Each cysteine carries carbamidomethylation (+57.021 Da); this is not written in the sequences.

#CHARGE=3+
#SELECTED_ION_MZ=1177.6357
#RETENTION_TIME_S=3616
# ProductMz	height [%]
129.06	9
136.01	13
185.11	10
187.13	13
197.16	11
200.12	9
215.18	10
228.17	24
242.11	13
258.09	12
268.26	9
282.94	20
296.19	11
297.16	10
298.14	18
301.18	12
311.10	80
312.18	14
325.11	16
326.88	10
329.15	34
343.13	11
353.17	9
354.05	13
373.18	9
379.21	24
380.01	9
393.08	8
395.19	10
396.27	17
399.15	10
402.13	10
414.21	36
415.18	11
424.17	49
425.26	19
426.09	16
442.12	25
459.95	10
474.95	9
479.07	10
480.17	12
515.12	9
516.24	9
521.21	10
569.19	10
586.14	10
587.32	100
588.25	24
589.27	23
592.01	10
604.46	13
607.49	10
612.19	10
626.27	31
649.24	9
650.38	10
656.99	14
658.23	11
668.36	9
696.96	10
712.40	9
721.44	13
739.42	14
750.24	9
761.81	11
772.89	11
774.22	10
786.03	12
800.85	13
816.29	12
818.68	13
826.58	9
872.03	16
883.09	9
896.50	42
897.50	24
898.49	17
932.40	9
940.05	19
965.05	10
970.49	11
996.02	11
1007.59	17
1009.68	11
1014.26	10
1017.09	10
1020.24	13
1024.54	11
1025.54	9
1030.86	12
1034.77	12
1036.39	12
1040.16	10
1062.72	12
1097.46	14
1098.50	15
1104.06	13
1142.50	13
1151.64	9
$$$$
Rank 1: AGVTIPSIPNPIANHTVTNSPNPTLQPVIPGGAASK
Confidence: 0.90
Modifications: none | Molecular formula: C156H256N44O49 | Theoretical neutral mass: 3529.8893 Da | Intensity explained: 36% | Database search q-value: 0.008 | Protein match: SWI/SNF chromatin-remodeling complex subunit SNF5 (SNF5, P18480) | Position in protein: 832-867 | Organism: Saccharomyces cerevisiae
Fragment annotation: 129.06 [b2+], 200.12 [a3+], 228.17 [b3+], 301.18 [a4+], 311.10 [b4-H2O+], 329.15 [b4+], 414.21 [a5+], 424.17 [b5-H2O+], 425.26 [b5-H2O+ isotope], 587.32 [y7+], 588.25 [y7+ isotope], 626.27 [b7+], 721.44 [b8-H2O+], 739.42 [b8+], 896.50 [y10+], 897.50 [y10+ isotope], 1024.54 [y11+], 1025.54 [y11+ isotope], 1098.50 [b22++]

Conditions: The material is from Saccharomyces cerevisiae. Digestion of the proteins employed trypsin. The measurements used Orbitrap Fusion as the mass spectrometer and HCD for fragmentation. MS2 resolution: low (0.5 m/z tolerance).